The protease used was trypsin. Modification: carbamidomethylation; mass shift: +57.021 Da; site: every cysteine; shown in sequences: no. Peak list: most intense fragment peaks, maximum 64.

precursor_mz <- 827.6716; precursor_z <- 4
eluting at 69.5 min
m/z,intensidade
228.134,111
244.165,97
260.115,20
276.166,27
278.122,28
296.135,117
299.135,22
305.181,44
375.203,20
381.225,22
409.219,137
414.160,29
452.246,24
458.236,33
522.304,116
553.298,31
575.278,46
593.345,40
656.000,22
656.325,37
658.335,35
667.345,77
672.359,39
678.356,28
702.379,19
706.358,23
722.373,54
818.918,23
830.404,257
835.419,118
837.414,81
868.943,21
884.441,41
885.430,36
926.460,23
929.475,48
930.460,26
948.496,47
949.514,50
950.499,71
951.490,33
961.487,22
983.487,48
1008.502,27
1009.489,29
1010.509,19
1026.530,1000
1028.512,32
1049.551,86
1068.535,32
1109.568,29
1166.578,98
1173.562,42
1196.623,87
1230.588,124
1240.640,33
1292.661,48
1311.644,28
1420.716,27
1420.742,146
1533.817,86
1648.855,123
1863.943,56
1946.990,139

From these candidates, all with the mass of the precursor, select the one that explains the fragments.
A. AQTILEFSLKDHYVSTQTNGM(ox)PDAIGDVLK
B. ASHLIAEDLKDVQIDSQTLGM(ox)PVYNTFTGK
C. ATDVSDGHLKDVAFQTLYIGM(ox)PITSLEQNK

B, ASHLIAEDLKDVQIDSQTLGM(ox)PVYNTFTGK.

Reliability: high
Annotated peaks: 305.181: y_3, 452.246: y_4, 553.298: y_5, 667.345: y_6, 830.404: y_7, 929.475: y_8, 1026.530: y_9, 1173.562: y_10, 1230.588: y_11, 1008.502: y_18²⁺, 296.135: b_3, 409.219: b_4, 522.304: b_5, 593.345: b_6, 722.373: b_7, 837.414: b_8, 950.499: b_9, 1292.661: b_12, 1420.742: b_13, 1533.817: b_14, 1648.855: b_15, 1863.943: b_17, 1009.489: y_9-NH3, 1109.568: y_10-CH4SO, 1166.578: y_11-CH4SO, 278.122: b_3-H2O, 1946.990: b_18-H2O, 381.225: a_4, 228.134: internal VQ, 575.278: internal PVYNT